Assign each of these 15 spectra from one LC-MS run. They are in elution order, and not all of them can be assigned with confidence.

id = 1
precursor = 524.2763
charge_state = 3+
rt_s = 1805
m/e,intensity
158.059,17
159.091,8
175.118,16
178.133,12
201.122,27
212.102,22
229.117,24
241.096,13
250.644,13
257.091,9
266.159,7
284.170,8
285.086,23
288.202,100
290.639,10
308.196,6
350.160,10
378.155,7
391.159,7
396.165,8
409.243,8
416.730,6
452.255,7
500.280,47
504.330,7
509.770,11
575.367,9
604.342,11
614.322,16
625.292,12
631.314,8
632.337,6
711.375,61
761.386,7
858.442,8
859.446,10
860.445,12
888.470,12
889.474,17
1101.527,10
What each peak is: y1 +R (175.12), y2 +I (288.20), y4 +PD (500.28), y4^2 (250.64), y5 +N (614.32), y6 +P (711.38), y7 +F (858.44), y9 +NE (1101.53), b2 +VE (229.12), b7 (860.45), a2 (201.12), internal PN (212.10), internal NEF (391.16)
Peptide candidates:
  VELKNEFPNPDIR - high, 99%
Intensity explained: 57% | From protein: beta-N-acetylhexosaminidase (Fjoh_2039, A5FIA4) | Protein's organism: Flavobacterium johnsoniae | Observed mass: 1569.807 Da

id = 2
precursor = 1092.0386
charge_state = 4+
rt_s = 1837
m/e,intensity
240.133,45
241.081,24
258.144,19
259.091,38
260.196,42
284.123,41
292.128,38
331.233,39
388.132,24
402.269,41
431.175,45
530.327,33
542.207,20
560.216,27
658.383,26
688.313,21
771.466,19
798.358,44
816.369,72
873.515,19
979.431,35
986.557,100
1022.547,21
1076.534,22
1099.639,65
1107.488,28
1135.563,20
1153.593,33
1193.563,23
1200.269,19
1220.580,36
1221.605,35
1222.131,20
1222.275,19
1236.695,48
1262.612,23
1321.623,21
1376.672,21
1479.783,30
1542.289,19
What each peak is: y2 +IK (260.20), y3 +A (331.23), y4 +A (402.27), y5 +Q (530.33), y6 +Q (658.38), y7 +L (771.47), y9 +NT (986.56), y10 +L (1099.64), y11 +H (1236.70), y13 +NE (1479.78), y18^2 (1022.55), b4 (431.18), b5 +E (560.22), b6 +K (688.31), b7 +Q (816.37), b8 +Y (979.43), b9 +Q (1107.49), b10 +I (1220.58), b11 +T (1321.62), b3-18 (284.12), b5-18 (542.21), b7-18 (798.36), internal EK-18 (240.13), internal EE-18 (241.08), internal EK (258.14), internal EE (259.09), internal QY (292.13), internal EEE (388.13)
Peptide candidates:
  ATEEEKQYQITM(+15.99)LDNLHNFHEAKVNEHLNTLQQAAIK - high, 99%
Intensity explained: 79% | From protein: Fused isobutyryl-CoA mutase (icmF, A5FHG1) | Protein's organism: Flavobacterium johnsoniae | Observed mass: 4364.125 Da

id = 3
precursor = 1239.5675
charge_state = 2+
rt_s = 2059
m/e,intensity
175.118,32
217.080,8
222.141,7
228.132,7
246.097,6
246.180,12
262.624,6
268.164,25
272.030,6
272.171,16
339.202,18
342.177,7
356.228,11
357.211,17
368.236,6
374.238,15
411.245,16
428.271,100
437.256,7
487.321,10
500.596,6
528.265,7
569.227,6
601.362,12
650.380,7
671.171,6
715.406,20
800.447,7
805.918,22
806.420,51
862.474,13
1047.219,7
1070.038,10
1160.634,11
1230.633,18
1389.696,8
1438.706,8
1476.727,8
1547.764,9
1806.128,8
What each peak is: y2 +VK (246.18), y3 +Q (374.24), y4 +I (487.32), y5 +N (601.36), y6 +N (715.41), y7 +F (862.47), y10 +ANL (1160.63), y12 +ND (1389.70), y13 +S (1476.73), y14 +A (1547.76), b2 +SE (217.08), y3-18 (356.23), y3-17 (357.21), internal NNI (342.18)
Peptide candidates:
  SETGGAGNQEASNDANLFNNIQVK - fairly high, 90%
Intensity explained: 28% | From protein: Altronate dehydratase (Fjoh_4258, A5FBZ9) | Protein's organism: Flavobacterium johnsoniae | Observed mass: 2477.120 Da

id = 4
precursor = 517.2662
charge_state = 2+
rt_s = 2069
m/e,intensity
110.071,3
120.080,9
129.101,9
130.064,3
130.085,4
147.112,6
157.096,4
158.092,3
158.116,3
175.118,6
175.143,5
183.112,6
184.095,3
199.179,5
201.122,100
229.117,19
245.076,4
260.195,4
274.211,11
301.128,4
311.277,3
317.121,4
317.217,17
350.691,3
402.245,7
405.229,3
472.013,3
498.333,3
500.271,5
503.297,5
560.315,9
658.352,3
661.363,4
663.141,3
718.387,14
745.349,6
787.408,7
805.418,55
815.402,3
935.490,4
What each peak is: y1 +K (147.11), y2 +L (260.20), y3 +G (317.22), y4 +W (503.30), y5 +G (560.32), y6 +T (661.36), y7 +G (718.39), y8 +S (805.42), b2 +DL (229.12), y1-18 (129.10), y1-17 (130.09), y7-18^2 (350.69), y8-18 (787.41), a2 (201.12), internal GWG (301.13)
Peptide candidates:
  DLSGTGWGLK - low, 50%
  DISGTGWGLK - low, 50%
The I/L forms fit the peaks equally well.
Observed mass: 1032.518 Da

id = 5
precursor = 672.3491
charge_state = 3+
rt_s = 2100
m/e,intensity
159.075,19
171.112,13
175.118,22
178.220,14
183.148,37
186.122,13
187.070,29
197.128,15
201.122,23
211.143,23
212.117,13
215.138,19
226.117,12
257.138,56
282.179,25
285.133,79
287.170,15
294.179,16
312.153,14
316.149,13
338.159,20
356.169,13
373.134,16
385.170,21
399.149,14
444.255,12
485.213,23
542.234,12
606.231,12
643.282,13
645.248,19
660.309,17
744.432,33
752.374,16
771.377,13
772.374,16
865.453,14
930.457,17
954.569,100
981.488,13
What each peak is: y1 +R (175.12), y7 (744.43), y9 +PL (954.57), y16^2 (865.45), b2 +GE (187.07), a2 (159.08), internal VPD (312.15), internal PDGE (399.15)
Peptide candidates:
  GEVPDGEYTIPLGVADVKR - fairly high, 90%
Intensity explained: 28% | From protein: Transketolase, central region (Fjoh_1475, A5FJW2) | Protein's organism: Flavobacterium johnsoniae | Observed mass: 2014.025 Da

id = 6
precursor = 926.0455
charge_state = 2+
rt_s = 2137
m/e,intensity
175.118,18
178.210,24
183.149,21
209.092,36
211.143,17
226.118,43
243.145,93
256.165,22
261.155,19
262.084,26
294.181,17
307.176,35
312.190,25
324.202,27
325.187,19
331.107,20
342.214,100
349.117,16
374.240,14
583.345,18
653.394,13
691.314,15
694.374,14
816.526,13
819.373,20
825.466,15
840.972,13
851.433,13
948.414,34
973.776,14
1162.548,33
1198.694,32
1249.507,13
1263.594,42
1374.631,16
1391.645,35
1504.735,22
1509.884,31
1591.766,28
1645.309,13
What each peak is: y2 +NK (261.16), y3 +I (374.24), y11 (1198.69), y14 +PLT (1509.88), b2 +NK (243.15), b3 +V (342.21), b6 +PLT (653.39), b2-17 (226.12), b3-18 (324.20), b3-17 (325.19), internal PLT-18 (294.18), internal PLT (312.19), internal PTILGT (583.35)
Peptide candidates:
  NKVPLTPTILGTEIINK - fairly high, 90%
Intensity explained: 43% | From protein: Transcriptional regulator, LysR family (Fjoh_4028, A5FCM7) | Protein's organism: Flavobacterium johnsoniae | Observed mass: 1850.076 Da

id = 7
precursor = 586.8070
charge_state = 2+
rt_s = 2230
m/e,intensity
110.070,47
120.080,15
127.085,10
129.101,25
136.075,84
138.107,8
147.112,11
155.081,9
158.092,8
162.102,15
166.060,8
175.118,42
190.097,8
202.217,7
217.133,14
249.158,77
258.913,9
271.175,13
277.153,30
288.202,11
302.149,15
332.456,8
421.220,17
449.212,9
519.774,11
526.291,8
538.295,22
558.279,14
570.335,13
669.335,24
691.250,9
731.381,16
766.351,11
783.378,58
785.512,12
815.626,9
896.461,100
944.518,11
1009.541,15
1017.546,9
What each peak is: y1 +R (175.12), y2 +L (288.20), y4 +SY (538.30), y5 +M (669.34), y6 +N (783.38), y7 +L (896.46), y8 +L (1009.54), b2 +YL (277.15), y1-17 (158.09), y2-17 (271.18), y6-17 (766.35), a2 (249.16), imm. Y (136.08)
Peptide candidates:
  YLLNMSYLR - high, 99%
Intensity explained: 59% | From protein: SusC-like TonB-dependent receptor (Fjoh_4814, A5FAF5) | Protein's organism: Flavobacterium johnsoniae | Observed mass: 1171.599 Da

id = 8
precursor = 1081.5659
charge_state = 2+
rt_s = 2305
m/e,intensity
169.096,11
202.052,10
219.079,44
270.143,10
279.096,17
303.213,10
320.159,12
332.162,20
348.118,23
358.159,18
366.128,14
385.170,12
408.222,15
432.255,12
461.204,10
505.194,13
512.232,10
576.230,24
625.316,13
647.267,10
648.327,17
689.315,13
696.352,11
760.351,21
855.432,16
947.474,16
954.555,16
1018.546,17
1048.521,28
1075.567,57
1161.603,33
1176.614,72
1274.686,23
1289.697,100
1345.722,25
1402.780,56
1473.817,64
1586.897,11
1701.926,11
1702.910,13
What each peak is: no ion series assigned
Peptide candidates: none found
Observed mass: 2161.117 Da

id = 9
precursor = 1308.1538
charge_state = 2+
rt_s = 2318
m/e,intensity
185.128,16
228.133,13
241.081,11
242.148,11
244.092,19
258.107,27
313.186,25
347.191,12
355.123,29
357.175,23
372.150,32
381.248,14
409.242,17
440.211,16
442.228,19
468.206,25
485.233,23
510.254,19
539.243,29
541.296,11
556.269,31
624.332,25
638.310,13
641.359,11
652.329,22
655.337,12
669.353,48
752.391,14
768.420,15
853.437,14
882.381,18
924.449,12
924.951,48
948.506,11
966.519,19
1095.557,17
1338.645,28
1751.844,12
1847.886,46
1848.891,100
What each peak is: y3 +AEK (347.19), y4 +Y (510.25), y7 +EQD (882.38), y16 (1847.89), y16^2 (924.45), b2 +AL (185.13), b3 +Q (313.19), b4 +E (442.23), b5 +N (556.27), b6 +I (669.35), b7 +V (768.42), b5-17 (539.24), b6-17 (652.33), a6 (641.36), internal ENI (357.18), internal QEN (372.15), internal PPTI (409.24), internal LQEN (485.23), internal PPTINT (624.33), internal PTINTQ (655.34), y16 M+1 (1848.89)
Peptide candidates:
  ALQENIVPPTINTQTIEQDYAEK - fairly high, 90%
Intensity explained: 61% | From protein: Beta-ketoacyl-ACP synthase II (Fjoh_4313, A5FBV0) | Protein's organism: Flavobacterium johnsoniae | Observed mass: 2614.293 Da

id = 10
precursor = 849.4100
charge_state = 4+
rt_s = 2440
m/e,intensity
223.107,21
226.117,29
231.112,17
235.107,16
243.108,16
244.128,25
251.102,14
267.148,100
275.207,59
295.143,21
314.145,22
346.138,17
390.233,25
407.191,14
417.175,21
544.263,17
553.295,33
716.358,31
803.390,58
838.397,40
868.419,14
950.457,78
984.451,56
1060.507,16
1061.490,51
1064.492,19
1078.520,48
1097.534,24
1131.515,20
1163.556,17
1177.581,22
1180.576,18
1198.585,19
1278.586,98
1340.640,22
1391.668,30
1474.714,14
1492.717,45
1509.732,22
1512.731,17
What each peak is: y2 +KK (275.21), y3 +D (390.23), y4 +Y (553.30), y5 +Y (716.36), y6 +S (803.39), y7 +F (950.46), y8 +Q (1078.52), y9 +V (1177.58), y10 +Y (1340.64), y12 +TA (1512.73), b2 +FF (295.14), b6 (838.40), b8 +PE (1064.49), b9 +V (1163.56), b10 +D (1278.59), b11 +I (1391.67), b12 +T (1492.72), b14^2 +KD (868.42), y8-18 (1060.51), y8-17 (1061.49), b12-18 (1474.71), a2 (267.15), internal SY-28 (223.11), internal AY (235.11), internal KD (244.13), internal SY (251.10), internal YDK (407.19), internal C(+57.02)NLR (544.26)
Peptide candidates:
  FFC(+57.02)NLRPEVDITKDFTAYVQFSYYDKK - high, 99%
Intensity explained: 78% | From protein: TonB-dependent receptor (Fjoh_1260, A5FKG9) | Protein's organism: Flavobacterium johnsoniae | Observed mass: 3393.611 Da

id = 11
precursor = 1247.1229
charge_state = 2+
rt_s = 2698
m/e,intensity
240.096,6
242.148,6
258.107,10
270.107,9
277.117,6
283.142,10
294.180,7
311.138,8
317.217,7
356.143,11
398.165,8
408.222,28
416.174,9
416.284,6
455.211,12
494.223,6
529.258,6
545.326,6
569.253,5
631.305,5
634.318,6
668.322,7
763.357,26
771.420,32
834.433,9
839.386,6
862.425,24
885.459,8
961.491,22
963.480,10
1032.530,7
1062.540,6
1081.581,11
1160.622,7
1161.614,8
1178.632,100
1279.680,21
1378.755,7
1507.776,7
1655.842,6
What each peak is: y3 +VAK (317.22), y4 +V (416.28), y5 +E (545.33), y7 +PE (771.42), y8 +N (885.46), y10 +PV (1081.58), y11 +P (1178.63), y12 +T (1279.68), y13 +V (1378.76), y14 +E (1507.78), b4 (416.17), b5 +I (529.26), b7 +FY (839.39), y11-18 (1160.62), y11-17 (1161.61), b3-18 (270.11), b4-18 (398.17), internal EQ-18 (240.10), internal QI (242.15), internal EQ (258.11), internal FE (277.12), internal FY-28 (283.14), internal PPV (294.18), internal FY (311.14), internal PEE (356.14), internal PPVN (408.22), internal PEEV (455.21), internal PPVNPE (634.32)
Peptide candidates:
  GTEQIFYFEVTPPVNPEEVVAK - high, 99%
Intensity explained: 73% | From protein: Candidate deacetylase Carbohydrate esterase family 14 (Fjoh_2961, A5FFN5) | Protein's organism: Flavobacterium johnsoniae | Observed mass: 2492.231 Da

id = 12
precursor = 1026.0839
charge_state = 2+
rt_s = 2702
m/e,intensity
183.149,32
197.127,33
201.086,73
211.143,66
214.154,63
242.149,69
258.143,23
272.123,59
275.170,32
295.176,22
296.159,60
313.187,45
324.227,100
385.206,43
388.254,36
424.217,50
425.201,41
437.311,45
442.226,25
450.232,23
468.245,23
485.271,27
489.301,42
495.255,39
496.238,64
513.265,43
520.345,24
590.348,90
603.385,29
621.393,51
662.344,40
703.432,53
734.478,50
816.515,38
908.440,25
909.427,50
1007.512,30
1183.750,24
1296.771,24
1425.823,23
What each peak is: y2 +QK (275.17), y3 +L (388.25), y4 +T (489.30), y5 +T (590.35), y6 +I (703.43), y7 +I (816.52), y12 (1296.77), y13 +E (1425.82), b2 +QL (242.15), b3 +A (313.19), b4 +E (442.23), b5 +A (513.27), y2-17 (258.14), b3-18 (295.18), b3-17 (296.16), b4-18 (424.22), b4-17 (425.20), b5-18 (495.26), b5-17 (496.24), b9-18 (908.44), b9-17 (909.43), b10-18 (1007.51), a2 (214.15), a5 (485.27), internal PI-28 (183.15), internal VP (197.13), internal AE (201.09), internal PI (211.14), internal AEA (272.12), internal PII (324.23), internal LAEA (385.21), internal PIII (437.31)
Peptide candidates:
  QLAEALENGVPIIITTLQK - high, 99%
Intensity explained: 85% | From protein: Helicase ATP-binding domain-containing protein (Fjoh_2695, A5FGG0) | Protein's organism: Flavobacterium johnsoniae | Observed mass: 2050.153 Da

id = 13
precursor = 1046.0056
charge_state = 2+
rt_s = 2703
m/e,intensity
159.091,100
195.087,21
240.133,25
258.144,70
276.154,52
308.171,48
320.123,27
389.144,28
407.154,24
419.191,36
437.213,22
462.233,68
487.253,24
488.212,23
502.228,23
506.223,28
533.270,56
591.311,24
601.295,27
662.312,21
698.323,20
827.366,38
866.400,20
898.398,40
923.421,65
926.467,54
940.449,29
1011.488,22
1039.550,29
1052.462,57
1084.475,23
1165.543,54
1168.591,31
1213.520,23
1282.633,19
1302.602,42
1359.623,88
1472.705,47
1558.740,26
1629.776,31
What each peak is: y2 +EK (276.15), y3 +W (462.23), y4 +A (533.27), y5 +E (662.31), y7 +GF (866.40), y8 +G (923.42), y9 +E (1052.46), y10 +L (1165.54), y11 +H (1302.60), y12 +G (1359.62), y13 +I (1472.71), b4 (419.19), b5 +S (506.22), b9 (926.47), b10 +L (1039.55), b11 +E (1168.59), b13 +GG (1282.63), b15 +FE (1558.74), b16 +A (1629.78), y2-18 (258.14), b5-18 (488.21), b6-18 (601.30), internal GH (195.09), internal IGH (308.17), internal GFD (320.12), internal GFDS (407.15), internal GHLE (437.21), imm. W (159.09)
Peptide candidates:
  VGFDSIIGHLEGGFEAWEK - high, 99%
Intensity explained: 79% | From protein: Beta-lactamase domain protein (Fjoh_4881, A5FA92) | Protein's organism: Flavobacterium johnsoniae | Observed mass: 2089.997 Da

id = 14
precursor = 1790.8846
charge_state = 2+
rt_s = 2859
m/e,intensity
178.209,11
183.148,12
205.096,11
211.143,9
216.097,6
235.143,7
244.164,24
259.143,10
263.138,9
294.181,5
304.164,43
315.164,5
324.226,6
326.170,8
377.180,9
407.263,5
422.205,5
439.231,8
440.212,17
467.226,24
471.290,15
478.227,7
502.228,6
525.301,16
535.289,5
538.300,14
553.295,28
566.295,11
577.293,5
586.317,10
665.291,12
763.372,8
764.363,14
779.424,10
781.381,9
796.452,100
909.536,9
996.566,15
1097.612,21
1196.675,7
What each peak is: y2 +PK (244.16), y4 +NL (471.29), y5 +D (586.32), y7 +PL (796.45), y8 +L (909.54), y9 +S (996.57), y10 +T (1097.61), y11 +V (1196.68), b2 +GF (205.10), b3 +V (304.16), b4 +Y (467.23), b5 +V (566.30), b7 +NT (781.38), y7-17 (779.42), b7-18 (763.37), b7-17 (764.36), a4 (439.23), a5 (538.30), internal PI-28 (183.15), internal PI (211.14), internal NT (216.10), internal VY-28 (235.14), internal VY (263.14), internal VNT (315.16), internal PII (324.23), internal PLD (326.17), internal YVN (377.18), internal PLDN (440.21), internal YVNT (478.23), internal PLDNL (553.30)
Peptide candidates:
  GFVYVNTPIITGADAEGAGEM(+15.99)FQVTSLPLDNLPK - fairly high, 90%
Intensity explained: 86% | From protein: Asparagine--tRNA ligase (asnC, A5FME6) | Protein's organism: Flavobacterium johnsoniae | Observed mass: 3579.755 Da

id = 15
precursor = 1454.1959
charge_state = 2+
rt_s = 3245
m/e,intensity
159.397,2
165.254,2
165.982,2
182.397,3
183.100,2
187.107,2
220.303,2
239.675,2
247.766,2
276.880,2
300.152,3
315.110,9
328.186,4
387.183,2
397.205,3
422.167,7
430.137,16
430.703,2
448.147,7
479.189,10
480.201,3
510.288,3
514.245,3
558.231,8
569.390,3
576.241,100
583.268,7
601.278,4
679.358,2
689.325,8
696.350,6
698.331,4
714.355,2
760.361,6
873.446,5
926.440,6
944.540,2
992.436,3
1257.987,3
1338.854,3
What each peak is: y3 +C(+57.02)DK (422.17), y4 +G (479.19), y5 +P (576.24), y6 +I (689.33), y7 +A (760.36), y8 +I (873.45), b3 +DVI (328.19), b5 +AD (514.25), b6 +S (601.28), y5-18 (558.23), b6-18 (583.27), b7-18 (696.35), b9-18 (926.44), a2 (187.11), internal IAD (300.15), internal PGC(+57.02) (315.11), internal IADS (387.18), internal PGC(+57.02)D (430.14)
Peptide candidates:
  DVIADSIETVAGAQWYDSIIAIPGC(+57.02)DK - fairly high, 90%
Intensity explained: 77% | From protein: Dihydroxy-acid dehydratase (ilvD, A5FFY6) | Protein's organism: Flavobacterium johnsoniae | Observed mass: 2906.377 Da

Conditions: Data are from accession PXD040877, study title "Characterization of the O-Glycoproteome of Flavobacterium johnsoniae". Sample species: Flavobacterium johnsoniae UW101. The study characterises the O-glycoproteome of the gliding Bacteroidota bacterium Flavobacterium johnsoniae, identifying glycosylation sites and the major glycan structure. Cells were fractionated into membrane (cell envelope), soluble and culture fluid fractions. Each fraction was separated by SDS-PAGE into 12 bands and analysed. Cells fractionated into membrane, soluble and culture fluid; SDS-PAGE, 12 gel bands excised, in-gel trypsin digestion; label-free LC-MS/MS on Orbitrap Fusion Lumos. Experimental condition: strain: UW101; material: soluble fraction; extract: SDS-PAGE gel bands, trypsin digest. The peptides result from digestion with trypsin. Acquisition was done on Orbitrap Fusion Lumos.